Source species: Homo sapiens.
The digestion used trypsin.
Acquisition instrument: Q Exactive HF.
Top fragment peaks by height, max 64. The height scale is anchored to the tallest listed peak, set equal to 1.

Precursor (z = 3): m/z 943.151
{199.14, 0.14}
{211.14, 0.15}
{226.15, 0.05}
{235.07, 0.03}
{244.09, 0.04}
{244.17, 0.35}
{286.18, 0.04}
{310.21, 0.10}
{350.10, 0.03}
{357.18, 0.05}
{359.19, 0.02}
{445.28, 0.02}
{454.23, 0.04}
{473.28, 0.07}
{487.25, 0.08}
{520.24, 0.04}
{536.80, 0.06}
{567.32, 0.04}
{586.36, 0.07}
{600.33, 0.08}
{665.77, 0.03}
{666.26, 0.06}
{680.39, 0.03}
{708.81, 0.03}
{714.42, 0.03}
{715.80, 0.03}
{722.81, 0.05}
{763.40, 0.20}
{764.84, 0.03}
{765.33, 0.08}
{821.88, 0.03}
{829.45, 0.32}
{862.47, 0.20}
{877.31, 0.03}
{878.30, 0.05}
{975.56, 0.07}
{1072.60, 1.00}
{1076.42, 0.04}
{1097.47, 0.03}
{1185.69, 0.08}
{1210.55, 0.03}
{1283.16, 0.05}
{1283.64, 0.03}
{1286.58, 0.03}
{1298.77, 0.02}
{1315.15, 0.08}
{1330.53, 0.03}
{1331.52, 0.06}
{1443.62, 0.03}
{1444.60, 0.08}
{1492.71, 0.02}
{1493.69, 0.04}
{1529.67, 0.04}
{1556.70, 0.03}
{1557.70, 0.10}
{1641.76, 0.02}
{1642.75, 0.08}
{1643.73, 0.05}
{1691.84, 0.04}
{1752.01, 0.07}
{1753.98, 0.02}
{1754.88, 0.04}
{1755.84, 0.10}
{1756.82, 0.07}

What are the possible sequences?
VVSM(ox)DEN(deam)FHPLNELIPLVYIQDPK
Match confidence: 90%
Other candidates: none

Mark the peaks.
199.14 (b2), 211.14 (int PL), 226.15 (y2-H2O), 235.07 (int SM(ox)), 244.09 (int NE), 244.17 (y2), 286.18 (b3), 310.21 (int PLV), 350.10 (int SM(ox)D), 357.18 (int LNE), 359.19 (y3), 454.23 (int PLNE), 473.28 (int PLVY), 487.25 (y4), 520.24 (int YIQD), 536.80 (y9++), 567.32 (int PLNEL), 586.36 (int PLVYI), 600.33 (y5), 680.39 (int PLNELI), 714.42 (y12++), 763.40 (y6), 765.33 (b13++), 821.88 (b14++), 862.47 (y7), 975.56 (y8), 1072.60 (y9), 1185.69 (y10), 1283.64 (b22-H2O++), 1286.58 (b11), 1298.77 (y11), 1315.15 (y22++), 1529.67 (b13), 1642.75 (b14), 1691.84 (b15-CH4SO), 1752.01 (y15), 1755.84 (b15)

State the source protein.
Alpha-2-macroglobulin (A2M, P01023), residues 148 to 171.